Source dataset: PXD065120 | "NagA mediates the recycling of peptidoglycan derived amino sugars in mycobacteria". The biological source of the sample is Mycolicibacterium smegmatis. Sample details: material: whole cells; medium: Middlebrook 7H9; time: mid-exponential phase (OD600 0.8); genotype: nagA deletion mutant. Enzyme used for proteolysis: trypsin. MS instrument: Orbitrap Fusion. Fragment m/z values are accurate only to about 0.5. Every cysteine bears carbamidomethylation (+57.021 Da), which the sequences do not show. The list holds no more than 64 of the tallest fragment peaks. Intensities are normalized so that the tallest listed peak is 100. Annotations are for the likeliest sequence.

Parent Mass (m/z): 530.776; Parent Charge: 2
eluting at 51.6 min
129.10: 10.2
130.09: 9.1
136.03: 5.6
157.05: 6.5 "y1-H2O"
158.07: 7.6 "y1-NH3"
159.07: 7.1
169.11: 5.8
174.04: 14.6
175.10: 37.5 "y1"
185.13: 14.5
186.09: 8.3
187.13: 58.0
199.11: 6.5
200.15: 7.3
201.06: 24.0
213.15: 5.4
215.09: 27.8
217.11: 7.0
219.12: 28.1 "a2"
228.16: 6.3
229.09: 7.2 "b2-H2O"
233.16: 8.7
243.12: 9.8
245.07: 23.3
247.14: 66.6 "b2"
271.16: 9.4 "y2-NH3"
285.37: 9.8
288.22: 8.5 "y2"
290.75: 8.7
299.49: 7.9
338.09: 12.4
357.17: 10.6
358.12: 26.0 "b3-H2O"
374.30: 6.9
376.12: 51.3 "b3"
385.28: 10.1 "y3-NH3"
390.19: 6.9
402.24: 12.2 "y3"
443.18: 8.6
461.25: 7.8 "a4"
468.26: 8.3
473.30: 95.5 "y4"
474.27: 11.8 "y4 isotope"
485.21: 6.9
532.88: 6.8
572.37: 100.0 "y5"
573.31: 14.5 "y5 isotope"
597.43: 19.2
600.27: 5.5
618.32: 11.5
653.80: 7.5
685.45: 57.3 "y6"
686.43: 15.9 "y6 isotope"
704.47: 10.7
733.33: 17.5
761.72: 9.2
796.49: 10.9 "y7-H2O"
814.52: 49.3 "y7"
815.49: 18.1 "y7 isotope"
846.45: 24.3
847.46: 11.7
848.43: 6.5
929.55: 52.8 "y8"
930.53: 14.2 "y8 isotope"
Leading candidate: MDELVANLR (prob. 99%)
PTMs: none | Chemical formula: C44H77N13O15S | Monoisotopic mass: 1059.5383 Da | Share of listed intensity explained: 60% | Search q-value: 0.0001 | Source protein: PgPepO oligopeptidase Metallo peptidase MEROPS family M13 (MSMEI_0227, I7FCS2) | Location: 363-371 | Order not shown by the fragments: none